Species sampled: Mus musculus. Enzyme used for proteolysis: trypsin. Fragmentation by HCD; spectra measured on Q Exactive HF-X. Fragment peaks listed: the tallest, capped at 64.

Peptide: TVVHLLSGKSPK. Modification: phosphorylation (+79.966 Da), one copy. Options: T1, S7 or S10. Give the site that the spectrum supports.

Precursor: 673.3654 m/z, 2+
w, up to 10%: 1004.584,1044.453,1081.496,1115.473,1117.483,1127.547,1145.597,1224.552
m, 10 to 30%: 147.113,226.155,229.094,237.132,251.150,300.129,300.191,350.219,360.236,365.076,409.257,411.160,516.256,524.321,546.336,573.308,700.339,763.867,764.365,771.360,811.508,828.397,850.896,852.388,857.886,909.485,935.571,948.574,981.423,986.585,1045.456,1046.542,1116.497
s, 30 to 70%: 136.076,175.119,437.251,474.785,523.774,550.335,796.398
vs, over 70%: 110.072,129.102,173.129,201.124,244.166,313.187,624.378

It is on S10, making the peptide TVVHLLSGKS(ph)PK. A fit to y3 at 411.160 and b9 at 935.571 is obtained with S10 and not with S7. On the basis of b2 at 201.124, b4 at 437.251 and y9 2+ at 523.774, the site that fits is S10, not T1.

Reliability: 0.98
Peak labels: Imm-H 110.07, y1-H2O 129.10, y1 147.11, a2 173.13, b2 201.12, y2-H2O 226.16, y2 244.17, int(HL) 251.15, b3 300.19, y3-H3PO4 313.19, int(VHL) 350.22, a4 409.26, y3 411.16, b4 437.25, y9-H3PO4 2+ 474.79, y9 2+ 523.77, y10-H3PO4 2+ 524.32, b5 550.34, y10 2+ 573.31, parent-H3PO4 2+ 624.38, y7 796.40, y8-H3PO4 811.51, y8 909.49, b9 935.57, b10-H3PO4 1004.58, y9 1046.54